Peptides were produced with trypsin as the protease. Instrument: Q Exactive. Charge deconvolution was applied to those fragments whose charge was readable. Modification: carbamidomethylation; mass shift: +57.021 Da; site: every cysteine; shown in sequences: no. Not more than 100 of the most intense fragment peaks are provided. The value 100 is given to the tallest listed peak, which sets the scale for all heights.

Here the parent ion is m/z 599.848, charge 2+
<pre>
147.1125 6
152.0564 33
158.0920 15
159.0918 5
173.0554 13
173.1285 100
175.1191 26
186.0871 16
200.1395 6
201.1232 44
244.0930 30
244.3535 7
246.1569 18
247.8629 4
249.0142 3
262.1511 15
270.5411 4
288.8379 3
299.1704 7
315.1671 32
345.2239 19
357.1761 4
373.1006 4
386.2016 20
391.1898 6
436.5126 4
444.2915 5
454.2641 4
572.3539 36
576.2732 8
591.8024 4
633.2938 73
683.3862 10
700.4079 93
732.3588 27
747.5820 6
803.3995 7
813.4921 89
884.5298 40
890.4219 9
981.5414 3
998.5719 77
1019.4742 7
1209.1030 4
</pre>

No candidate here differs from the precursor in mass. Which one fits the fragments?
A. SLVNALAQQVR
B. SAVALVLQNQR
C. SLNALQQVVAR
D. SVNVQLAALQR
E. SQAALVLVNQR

Candidate C: SLNALQQVVAR. The number of matched b and y ions is 3 for A, 1 for B, 12 for C, 1 for D and 1 for E.

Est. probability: 99%
Explained peaks: 175.1191 = y1 | 246.1569 = y2 | 345.2239 = y3 | 444.2915 = y4 | 572.3539 = y5 | 700.4079 = y6 | 813.4921 = y7 | 884.5298 = y8 | 998.5719 = y9 | 201.1232 = b2 | 315.1671 = b3 | 386.2016 = b4 | 158.0920 = y1-NH3 | 683.3862 = y6-NH3 | 981.5414 = y9-NH3 | 173.1285 = a2 | 186.0871 = int NA | 299.1704 = int LNA